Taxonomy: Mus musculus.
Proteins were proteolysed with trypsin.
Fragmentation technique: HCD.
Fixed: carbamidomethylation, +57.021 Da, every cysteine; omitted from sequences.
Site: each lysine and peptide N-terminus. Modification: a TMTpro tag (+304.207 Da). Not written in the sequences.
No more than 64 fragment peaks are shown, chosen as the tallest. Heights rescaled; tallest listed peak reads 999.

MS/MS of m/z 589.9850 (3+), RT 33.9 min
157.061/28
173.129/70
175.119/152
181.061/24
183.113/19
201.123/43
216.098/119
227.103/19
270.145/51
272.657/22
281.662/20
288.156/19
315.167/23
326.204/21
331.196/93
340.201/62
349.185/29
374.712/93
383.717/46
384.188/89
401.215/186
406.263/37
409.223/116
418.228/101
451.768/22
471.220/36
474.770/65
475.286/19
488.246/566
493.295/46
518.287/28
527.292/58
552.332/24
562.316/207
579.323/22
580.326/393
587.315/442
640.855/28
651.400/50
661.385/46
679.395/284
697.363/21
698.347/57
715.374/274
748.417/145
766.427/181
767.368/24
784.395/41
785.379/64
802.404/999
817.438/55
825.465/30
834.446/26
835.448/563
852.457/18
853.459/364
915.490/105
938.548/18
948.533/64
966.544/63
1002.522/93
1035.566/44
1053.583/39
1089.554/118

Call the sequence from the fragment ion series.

From precursor m/z 589.9850 and charge 3+, the neutral mass comes to 1766.933 Da.

y series | from C-terminus | start H2O + H+ (19.018):
y1 175.119: +156.101 = R
y3 401.215: +226.096 = tentatively E + P, order unknown
y4 488.246: +87.031 = S
y5 587.315: +99.069 = V
y6 715.374: +128.059 = Q
y7 802.404: +87.030 = S
y8 915.490: +113.086 = L/I
y9 1002.522: +87.032 = S
y10 1089.554: +87.032 = S
Delta (MH+ - last y): 678.39 = a gap (residues unknown)

The b series is read from the N-terminus and starts from a proton (1.007):
b1 406.263: +405.256 = T with the terminal +304.21
b2 493.295: +87.032 = S
b3 580.326: +87.031 = S
b4 679.395: +99.069 = V
b5 766.427: +87.032 = S
b6 853.459: +87.032 = S
b7 966.544: +113.085 = L/I
b8 1053.583: +87.039 = S

These steps get as far as TSSVSSLSQVS(226.096 Da)R, leaving the gaps open. Any L could be I.

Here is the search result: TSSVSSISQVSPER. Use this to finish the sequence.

The gap of 226.096 is PE, calculated 226.095.
Total: 1766.933 Da calculated, 1766.933 Da from the precursor.

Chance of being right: 99%
Peaks accounted for:
  175.119 y1
  401.215 y3
  488.246 y4
  587.315 y5
  715.374 y6
  802.404 y7
  915.490 y8
  1002.522 y9
  1089.554 y10
  406.263 b1
  493.295 b2
  580.326 b3
  679.395 b4
  766.427 b5
  853.459 b6
  966.544 b7
  1053.583 b8
  384.188 y3-17
  471.220 y4-17
  697.363 y6-18
  698.347 y6-17
  349.185 y6-18^2
  784.395 y7-18
  785.379 y7-17
  475.286 b2-18
  562.316 b3-18
  661.385 b4-18
  748.417 b5-18
  835.448 b6-18
  948.533 b7-18
  1035.566 b8-18
  552.332 a3
  651.400 a4
  825.465 a6
  938.548 a7
  173.129 internal-SI-28
  183.113 internal-SI-18
  201.123 internal-SI
  216.098 internal-SQ
  227.103 internal-PE
  270.145 internal-SSI-18
  288.156 internal-SSI
  315.167 internal-SQV